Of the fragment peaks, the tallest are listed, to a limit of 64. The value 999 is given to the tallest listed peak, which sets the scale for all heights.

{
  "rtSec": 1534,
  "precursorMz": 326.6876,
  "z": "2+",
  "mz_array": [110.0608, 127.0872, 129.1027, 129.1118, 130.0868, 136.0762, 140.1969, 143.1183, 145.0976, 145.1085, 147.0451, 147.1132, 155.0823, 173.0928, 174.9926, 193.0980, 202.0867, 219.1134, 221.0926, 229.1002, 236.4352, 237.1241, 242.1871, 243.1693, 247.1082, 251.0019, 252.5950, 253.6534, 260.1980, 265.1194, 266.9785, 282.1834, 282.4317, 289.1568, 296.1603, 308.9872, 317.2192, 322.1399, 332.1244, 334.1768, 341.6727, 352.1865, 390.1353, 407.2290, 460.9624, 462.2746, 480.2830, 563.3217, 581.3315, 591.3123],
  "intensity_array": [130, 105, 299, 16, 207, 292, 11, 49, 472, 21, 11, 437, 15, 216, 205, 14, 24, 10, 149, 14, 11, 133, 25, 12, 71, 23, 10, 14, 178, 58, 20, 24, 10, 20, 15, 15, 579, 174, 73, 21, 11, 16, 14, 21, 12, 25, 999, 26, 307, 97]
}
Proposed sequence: ATYGLK
Estimated probability: 0.99
Mods: none
Elemental formula: C30H49N7O9
Theoretical neutral mass: 651.3592 Da
Precursor error: +2.3 ppm
Share of listed intensity explained: 82%
Backbone bonds with an ion: 5 of 5
Organism: Homo sapiens
Observed mass: 651.361 Da
Assigned peaks: y1 = 147.1132, y2 = 260.1980, y3 = 317.2192, y4 = 480.2830, y5 = 581.3315, b2 = 173.0928, y1-18 = 129.1027, y1-17 = 130.0868, y2-18 = 242.1871, y2-17 = 243.1693, y4-18 = 462.2746, y5-18 = 563.3217, b2-18 = 155.0823, a2 = 145.0976, int. YG-28 = 193.0980, int. YG = 221.0926, int. TY-28 = 237.1241, int. TY-18 = 247.1082, int. TY = 265.1194, int. TYG = 322.1399, int. YGL = 334.1768, Imm-Y = 136.0762

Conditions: Species of origin: Homo sapiens. The protease here was trypsin. Fragmentation was done with HCD.